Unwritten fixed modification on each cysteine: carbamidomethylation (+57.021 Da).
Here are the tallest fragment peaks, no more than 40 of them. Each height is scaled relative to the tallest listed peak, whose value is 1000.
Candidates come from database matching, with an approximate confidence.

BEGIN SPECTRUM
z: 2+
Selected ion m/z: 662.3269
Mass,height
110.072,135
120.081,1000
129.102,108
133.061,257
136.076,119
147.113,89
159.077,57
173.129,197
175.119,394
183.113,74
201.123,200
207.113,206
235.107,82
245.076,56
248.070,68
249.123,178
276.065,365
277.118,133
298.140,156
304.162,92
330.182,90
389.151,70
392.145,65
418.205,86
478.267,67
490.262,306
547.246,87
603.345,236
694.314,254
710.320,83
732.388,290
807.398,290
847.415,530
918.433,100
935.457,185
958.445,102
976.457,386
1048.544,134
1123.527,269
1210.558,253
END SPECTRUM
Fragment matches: {"imm(F)": 120.08, "a2": 173.13, "y1": 175.12, "b2-18": 183.11, "b2": 201.12, "SF-28 internal": 207.11, "SF internal": 235.11, "ED internal": 245.08, "FE-28 internal": 249.12, "FE internal": 277.12, "y2": 304.16, "b3-18": 330.18, "FED internal": 392.15, "y4": 490.26, "y5": 603.35, "y6": 732.39, "y7": 847.42, "y8-18": 958.45, "y8": 976.46, "y9": 1123.53, "y10": 1210.56}
Sequences that fit:
- LSFEDEISVER [99%]
Modifications: none; Error: +2.9 ppm; Precursor neutral mass: 1322.639 Da; Termini: one end was not made by the enzyme

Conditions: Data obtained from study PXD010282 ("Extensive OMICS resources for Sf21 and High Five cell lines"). Species listed for the study: Spodoptera frugiperda and Trichoplusia ni. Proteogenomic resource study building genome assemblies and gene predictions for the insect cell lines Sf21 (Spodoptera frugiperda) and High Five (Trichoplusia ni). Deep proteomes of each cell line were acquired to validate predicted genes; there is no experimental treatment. Experimental condition: strain: Sf21; material: cells; extract: tryptic peptides, high pH reversed-phase prefractionated; method: MaxQuant Andromeda peak list, HCD FTMS. Proteolysis was carried out with trypsin. Fragments with a clear isotope pattern were recalculated as singly charged ions.